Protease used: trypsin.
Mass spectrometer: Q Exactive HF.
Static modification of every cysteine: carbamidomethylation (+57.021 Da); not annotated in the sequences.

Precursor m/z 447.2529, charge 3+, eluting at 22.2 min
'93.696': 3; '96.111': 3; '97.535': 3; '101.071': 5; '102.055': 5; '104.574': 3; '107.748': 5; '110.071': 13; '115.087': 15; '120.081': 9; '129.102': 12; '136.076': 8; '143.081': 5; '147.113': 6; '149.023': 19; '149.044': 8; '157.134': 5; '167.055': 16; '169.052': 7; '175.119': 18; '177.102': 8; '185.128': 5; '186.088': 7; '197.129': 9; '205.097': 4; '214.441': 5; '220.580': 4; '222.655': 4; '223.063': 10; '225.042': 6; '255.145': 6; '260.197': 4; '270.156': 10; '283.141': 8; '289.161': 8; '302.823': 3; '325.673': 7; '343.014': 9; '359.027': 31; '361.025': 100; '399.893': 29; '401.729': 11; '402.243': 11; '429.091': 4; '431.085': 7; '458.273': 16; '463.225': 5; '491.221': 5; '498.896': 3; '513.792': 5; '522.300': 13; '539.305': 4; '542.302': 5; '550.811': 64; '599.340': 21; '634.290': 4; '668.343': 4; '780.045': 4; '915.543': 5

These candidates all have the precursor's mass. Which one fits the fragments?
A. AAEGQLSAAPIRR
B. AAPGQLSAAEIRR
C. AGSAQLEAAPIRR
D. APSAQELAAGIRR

B - AAPGQLSAAEIRR. Tally of matched b and y ions: 4 for A, 9 for B, 2 for C and 2 for D.

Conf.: 0.99
Matched peaks: {"y10(2+)": 550.811, "y11(3+)": 399.893, "y11(2+)": 599.340, "y1": 175.119, "y8(2+)": 458.273, "a2": 115.087, "y9(2+)": 522.300, "y7(2+)": 401.729, "int PGQ": 283.141, "b2": 143.081, "imm Q": 101.071, "y10-NH3(2+)": 542.302, "y8": 915.543, "imm E": 102.055, "y9-NH3(2+)": 513.792, "y3(2+)": 222.655}